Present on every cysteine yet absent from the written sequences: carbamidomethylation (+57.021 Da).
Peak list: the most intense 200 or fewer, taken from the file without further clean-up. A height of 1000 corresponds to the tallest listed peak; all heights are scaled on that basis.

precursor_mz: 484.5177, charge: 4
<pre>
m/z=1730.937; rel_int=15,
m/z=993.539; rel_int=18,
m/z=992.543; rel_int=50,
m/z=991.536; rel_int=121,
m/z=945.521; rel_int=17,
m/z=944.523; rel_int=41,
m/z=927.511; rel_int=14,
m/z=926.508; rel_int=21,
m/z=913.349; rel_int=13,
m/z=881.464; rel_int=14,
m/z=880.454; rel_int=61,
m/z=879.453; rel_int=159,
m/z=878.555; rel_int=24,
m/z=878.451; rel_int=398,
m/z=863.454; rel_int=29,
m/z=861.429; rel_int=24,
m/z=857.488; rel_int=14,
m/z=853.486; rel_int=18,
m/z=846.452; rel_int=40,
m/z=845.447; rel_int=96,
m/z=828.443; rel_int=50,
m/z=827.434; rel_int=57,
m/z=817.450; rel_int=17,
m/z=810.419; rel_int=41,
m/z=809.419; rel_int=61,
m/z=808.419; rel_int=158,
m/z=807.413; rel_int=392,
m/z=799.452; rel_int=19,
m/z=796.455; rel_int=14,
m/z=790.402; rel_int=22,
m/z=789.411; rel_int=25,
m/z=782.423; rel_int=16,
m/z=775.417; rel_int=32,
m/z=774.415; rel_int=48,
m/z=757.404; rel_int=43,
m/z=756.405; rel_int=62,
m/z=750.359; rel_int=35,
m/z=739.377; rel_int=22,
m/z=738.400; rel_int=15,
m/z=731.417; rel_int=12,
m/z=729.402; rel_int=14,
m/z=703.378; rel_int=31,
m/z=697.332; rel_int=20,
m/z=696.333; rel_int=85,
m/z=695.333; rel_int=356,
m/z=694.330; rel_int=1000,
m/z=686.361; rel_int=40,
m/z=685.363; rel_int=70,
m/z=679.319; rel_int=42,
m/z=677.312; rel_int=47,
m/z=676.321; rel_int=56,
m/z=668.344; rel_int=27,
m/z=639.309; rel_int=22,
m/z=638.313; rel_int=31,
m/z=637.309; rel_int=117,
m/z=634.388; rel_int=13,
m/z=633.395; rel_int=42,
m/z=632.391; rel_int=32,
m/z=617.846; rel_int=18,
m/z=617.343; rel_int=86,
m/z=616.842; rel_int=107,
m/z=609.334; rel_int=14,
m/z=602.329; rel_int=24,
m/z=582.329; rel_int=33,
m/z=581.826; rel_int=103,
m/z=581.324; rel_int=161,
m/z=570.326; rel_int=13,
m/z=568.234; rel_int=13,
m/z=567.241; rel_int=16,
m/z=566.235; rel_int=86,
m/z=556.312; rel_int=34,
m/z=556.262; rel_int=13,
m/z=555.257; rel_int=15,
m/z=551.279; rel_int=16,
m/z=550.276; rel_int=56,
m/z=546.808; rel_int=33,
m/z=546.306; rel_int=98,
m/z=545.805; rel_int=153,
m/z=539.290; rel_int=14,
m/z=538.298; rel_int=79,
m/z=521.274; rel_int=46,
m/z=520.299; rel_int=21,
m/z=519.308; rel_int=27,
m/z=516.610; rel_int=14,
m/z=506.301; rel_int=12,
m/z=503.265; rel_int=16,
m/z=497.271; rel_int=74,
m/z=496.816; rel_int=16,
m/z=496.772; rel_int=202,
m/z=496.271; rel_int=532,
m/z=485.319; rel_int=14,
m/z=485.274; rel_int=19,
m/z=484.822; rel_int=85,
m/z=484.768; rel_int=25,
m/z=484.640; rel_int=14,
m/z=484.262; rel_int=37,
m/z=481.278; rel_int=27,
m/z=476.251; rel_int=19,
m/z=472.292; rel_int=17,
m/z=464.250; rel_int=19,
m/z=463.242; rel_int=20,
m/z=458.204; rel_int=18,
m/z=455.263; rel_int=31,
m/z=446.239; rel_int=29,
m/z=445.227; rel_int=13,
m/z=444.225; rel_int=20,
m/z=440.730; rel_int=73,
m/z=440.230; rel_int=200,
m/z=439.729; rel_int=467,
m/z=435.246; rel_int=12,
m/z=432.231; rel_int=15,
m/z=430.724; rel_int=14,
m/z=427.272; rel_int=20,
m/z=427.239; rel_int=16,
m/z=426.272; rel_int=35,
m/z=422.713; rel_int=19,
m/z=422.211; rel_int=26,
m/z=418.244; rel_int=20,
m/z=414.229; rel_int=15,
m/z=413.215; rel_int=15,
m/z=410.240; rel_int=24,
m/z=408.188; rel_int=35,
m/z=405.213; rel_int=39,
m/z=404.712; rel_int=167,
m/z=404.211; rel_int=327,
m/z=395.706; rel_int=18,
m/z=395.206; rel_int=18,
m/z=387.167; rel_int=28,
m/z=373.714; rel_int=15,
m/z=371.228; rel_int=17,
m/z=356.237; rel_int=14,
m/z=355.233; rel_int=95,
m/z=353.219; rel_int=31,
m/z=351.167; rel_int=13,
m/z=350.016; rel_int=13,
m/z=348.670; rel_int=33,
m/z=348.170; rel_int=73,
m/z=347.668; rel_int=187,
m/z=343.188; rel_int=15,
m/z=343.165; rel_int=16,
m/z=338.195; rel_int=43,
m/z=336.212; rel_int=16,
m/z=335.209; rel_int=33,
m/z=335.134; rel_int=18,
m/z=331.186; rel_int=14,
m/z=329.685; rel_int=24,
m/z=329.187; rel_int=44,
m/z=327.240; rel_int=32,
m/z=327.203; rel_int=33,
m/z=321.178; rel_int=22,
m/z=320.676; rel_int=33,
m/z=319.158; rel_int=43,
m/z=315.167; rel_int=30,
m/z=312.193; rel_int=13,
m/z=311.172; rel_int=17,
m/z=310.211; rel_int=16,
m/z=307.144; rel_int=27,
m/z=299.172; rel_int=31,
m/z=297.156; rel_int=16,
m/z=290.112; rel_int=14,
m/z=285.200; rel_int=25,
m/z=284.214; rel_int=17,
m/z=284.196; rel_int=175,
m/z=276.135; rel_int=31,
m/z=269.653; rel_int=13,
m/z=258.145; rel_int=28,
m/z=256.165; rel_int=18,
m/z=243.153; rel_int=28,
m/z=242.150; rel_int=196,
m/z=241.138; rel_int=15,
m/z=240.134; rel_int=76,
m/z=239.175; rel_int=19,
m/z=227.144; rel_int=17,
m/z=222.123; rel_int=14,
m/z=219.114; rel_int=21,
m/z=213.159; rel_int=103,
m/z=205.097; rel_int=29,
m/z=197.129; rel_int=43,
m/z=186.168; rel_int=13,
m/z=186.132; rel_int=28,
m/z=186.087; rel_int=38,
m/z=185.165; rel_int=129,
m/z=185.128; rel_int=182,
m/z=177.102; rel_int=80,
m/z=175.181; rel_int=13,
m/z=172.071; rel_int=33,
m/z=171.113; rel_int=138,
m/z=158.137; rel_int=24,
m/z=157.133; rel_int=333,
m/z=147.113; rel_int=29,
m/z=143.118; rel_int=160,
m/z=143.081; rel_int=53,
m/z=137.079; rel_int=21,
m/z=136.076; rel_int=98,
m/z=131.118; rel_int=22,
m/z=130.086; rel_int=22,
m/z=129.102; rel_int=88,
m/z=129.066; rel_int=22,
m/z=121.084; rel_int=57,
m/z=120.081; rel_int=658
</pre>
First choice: EKLQGFAAVLAIGSSRCK
Match confidence: confident
Next best: nothing close
Modified residues: only the fixed ones
Precursor error: +0.5 ppm
Matched intensity: 82%
Cleavages seen: 15 of 17
Ion assignments: 147.11 (y1), 307.14 (y2), 463.24 (y3), 550.28 (y4), 637.31 (y5), 319.16 (y5^2), 694.33 (y6), 347.67 (y6^2), 807.41 (y7), 404.21 (y7^2), 878.45 (y8), 439.73 (y8^2), 991.54 (y9), 496.27 (y9^2), 331.19 (y9^3), 545.81 (y10^2), 581.32 (y11^2), 616.84 (y12^2), 258.15 (b2), 371.23 (b3), 556.31 (b5), 703.38 (b6), 774.42 (b7), 845.45 (b8), 944.52 (b9), 129.10 (y1-18), 130.09 (y1-17), 676.32 (y6-18), 789.41 (y7-18), 395.21 (y7-18^2), 861.43 (y8-17), 430.72 (y8-18^2), 240.13 (b2-18), 353.22 (b3-18), 481.28 (b4-18), 538.30 (b5-18), 269.65 (b5-18^2), 685.36 (b6-18), 343.19 (b6-18^2), 756.41 (b7-18), 827.43 (b8-18), 414.23 (b8-18^2), 926.51 (b9-18), 520.30 (b10-18^2), 143.08 (int AA), 143.12 (int AV-28), 157.13 (int LA-28), 171.11 (int AV), 177.10 (int GF-28), 185.13 (int LA), 185.17 (int VL-28), 186.09 (int QG), 205.10 (int GF), 213.16 (int VL), 219.11 (int FA), 242.15 (int LQ), 276.14 (int GFA), 284.20 (int AVL), 299.17 (int LQG), 355.23 (int AAVL), 446.24 (int LQGF), 120.08 (immonium F), 121.08 (immonium F 13C), 158.14 (int LA-28 13C), 186.13 (int LA 13C), 186.17 (int VL-28 13C), 241.14 (b2-18 13C), 243.15 (int LQ 13C), 285.20 (int AVL 13C), 348.17 (y6^2 13C), 348.67 (y6^2 13C2), 356.24 (int AAVL 13C), 395.71 (y7-18^2 13C), 404.71 (y7^2 13C), 405.21 (y7^2 13C2), 440.23 (y8^2 13C), 440.73 (y8^2 13C2), 496.77 (y9^2 13C), 497.27 (y9^2 13C2), 546.31 (y10^2 13C), 546.81 (y10^2 13C2), 551.28 (y4 13C), 581.83 (y11^2 13C), 582.33 (y11^2 13C2), 617.34 (y12^2 13C), 617.85 (y12^2 13C2), 638.31 (y5 13C), 686.36 (b6-18 13C), 695.33 (y6 13C), 696.33 (y6 13C2), 697.33 (y6 13C3), 757.40 (b7-18 13C), 775.42 (b7 13C), 808.42 (y7 13C), 809.42 (y7 13C2), 810.42 (y7 13C3), 828.44 (b8-18 13C), 846.45 (b8 13C), 879.45 (y8 13C), 880.45 (y8 13C2), 881.46 (y8 13C3), 927.51 (b9-18 13C), 945.52 (b9 13C), 992.54 (y9 13C), 993.54 (y9 13C2)

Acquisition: The sample was digested using trypsin. Instrument and fragmentation method: Orbitrap Exploris 480, HCD.